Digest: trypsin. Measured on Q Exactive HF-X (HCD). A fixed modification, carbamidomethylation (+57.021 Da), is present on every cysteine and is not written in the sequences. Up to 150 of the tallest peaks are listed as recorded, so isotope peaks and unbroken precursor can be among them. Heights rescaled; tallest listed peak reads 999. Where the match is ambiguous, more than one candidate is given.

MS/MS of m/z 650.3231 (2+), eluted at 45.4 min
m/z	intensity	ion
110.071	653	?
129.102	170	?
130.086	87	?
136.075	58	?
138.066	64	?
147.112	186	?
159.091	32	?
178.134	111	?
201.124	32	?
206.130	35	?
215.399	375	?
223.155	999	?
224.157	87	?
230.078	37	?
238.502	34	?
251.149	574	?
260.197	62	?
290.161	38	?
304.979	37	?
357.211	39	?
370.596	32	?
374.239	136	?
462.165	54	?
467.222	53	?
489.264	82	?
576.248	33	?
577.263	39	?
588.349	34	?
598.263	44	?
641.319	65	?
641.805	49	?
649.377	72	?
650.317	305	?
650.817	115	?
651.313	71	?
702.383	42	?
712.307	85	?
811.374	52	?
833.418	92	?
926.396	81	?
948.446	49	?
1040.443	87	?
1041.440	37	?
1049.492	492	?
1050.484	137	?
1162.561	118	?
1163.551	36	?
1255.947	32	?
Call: unidentified
Observed mass: 1298.632 Da